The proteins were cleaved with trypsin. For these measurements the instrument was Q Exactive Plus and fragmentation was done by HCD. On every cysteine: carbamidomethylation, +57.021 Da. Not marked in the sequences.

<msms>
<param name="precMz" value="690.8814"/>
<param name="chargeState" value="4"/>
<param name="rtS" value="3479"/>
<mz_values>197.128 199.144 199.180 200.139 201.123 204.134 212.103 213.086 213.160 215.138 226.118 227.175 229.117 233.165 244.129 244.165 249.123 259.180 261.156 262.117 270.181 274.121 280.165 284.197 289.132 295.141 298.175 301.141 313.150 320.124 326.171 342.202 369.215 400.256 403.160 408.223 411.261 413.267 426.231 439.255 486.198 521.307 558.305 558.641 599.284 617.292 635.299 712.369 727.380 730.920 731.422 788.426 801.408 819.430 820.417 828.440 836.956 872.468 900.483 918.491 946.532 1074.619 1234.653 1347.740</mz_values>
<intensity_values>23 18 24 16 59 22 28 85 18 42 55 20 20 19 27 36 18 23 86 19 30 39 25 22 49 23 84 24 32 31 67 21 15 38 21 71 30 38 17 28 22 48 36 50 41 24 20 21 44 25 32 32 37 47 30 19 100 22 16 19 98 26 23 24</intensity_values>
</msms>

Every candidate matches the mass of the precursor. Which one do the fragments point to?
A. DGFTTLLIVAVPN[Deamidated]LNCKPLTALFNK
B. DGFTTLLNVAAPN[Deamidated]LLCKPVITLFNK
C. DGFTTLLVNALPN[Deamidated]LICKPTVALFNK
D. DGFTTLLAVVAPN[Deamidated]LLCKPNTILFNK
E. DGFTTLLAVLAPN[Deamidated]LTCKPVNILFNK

The peptide is DGFTTLLAVVAPN[Deamidated]LLCKPNTILFNK (D).

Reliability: secure, 98%
Assigned peaks:
- 836.96: y14++
- 946.53: y8
- 261.16: y2
- 408.22: y3
- 326.17: internal PN[Deamidated]L
- 558.64: y14+++ isotope
- 521.31: y4
- 819.43: b8
- 727.38: internal PN[Deamidated]LLCK
- 599.28: internal PN[Deamidated]LLC
- 801.41: b8-H2O
- 558.31: y14+++
- 313.15: internal PNT
- 731.42: y12++ isotope
- 788.43: y13++
- 320.12: b3
- 270.18: internal AVV
- 439.26: internal PN[Deamidated]LL
- 244.13: y2-NH3
- 1074.62: y9
- 730.92: y12++
- 617.29: b6-H2O
- 1347.74: y11
- 295.14: internal PNT-H2O
- 1234.65: y10
- 872.47: y15++
- 284.20: internal LAV
- 342.20: internal N[Deamidated]LL
- 403.16: b4-H2O
- 635.30: b6
- 828.44: y14-NH3++
- 918.49: b9
- 426.23: internal PNTI
- 900.48: b9-H2O